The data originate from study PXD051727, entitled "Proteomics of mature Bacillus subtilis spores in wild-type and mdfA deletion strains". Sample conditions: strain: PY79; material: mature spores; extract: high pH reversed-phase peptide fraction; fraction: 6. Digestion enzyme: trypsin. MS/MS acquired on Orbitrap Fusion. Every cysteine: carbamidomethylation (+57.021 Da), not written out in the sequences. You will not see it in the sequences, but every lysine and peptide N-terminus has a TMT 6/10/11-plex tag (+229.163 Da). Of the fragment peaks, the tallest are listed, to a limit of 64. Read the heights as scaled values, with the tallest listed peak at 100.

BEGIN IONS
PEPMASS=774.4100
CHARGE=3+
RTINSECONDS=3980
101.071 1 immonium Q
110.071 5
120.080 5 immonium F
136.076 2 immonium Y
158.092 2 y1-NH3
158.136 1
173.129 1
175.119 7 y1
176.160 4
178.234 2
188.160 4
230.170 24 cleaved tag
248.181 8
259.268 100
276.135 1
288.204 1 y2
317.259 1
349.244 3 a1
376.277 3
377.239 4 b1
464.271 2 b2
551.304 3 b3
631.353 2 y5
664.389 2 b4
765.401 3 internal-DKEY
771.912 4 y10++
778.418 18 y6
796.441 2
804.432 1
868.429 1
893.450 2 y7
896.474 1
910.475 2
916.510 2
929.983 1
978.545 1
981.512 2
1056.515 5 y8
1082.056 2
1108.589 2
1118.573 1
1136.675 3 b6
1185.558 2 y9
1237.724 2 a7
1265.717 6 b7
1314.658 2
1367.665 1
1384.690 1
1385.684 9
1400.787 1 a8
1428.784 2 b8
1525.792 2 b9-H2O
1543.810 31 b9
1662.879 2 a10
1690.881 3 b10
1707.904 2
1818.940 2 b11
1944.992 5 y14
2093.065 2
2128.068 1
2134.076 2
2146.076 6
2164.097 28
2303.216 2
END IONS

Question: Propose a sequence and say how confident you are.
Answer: FSSLDKEYDFQQSIR - 0.99

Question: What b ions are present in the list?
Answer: b1, b2, b3, b4, b6, b7, b8, b9, b10 and b11.

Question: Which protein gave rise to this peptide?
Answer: Uncharacterized protein YozQ (yozQ, Q7WY68), residues 16 to 30.

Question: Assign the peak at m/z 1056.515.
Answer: Ion: y8. m/z: 1056.515. Corresponds to the last 8 residues (YDFQQSIR), charge 1+.

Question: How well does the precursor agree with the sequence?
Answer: The m/z should be 774.4108 in theory, so the error is -1.0 ppm.